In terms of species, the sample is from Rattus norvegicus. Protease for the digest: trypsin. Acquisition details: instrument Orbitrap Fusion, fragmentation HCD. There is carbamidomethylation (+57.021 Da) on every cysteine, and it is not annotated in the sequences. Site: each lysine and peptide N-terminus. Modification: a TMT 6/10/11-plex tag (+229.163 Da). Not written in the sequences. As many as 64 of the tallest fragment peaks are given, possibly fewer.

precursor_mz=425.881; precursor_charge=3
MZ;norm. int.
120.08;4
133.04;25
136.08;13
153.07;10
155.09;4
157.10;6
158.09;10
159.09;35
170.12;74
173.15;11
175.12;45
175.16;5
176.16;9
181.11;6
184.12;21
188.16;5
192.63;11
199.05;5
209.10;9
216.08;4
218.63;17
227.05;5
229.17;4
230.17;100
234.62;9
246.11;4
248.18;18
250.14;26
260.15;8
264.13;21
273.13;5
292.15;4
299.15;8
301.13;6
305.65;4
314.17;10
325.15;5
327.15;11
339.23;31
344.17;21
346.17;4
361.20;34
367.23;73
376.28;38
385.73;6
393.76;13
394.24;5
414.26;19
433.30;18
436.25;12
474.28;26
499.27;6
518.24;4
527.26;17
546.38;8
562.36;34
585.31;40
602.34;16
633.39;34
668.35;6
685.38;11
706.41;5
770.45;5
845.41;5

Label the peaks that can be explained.
133.04  imm C(cam)
158.09  y1-NH3
159.09  imm W
175.12  y1
184.12  b1++
230.17  tag ion
264.13  b2++
339.23  a1
344.17  y2-NH3
361.20  y2
367.23  b1
474.28  y3
499.27  a2
527.26  b2
585.31  y4-NH3
602.34  y4
685.38  y5-CH4SO
845.41  y6-CH4SO

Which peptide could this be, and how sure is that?
* HCM(+15.99)QLWR (confidence 99%)

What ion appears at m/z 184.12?
The ion observed at m/z 184.12 is b1++. It represents the first residue (H), charge 2+.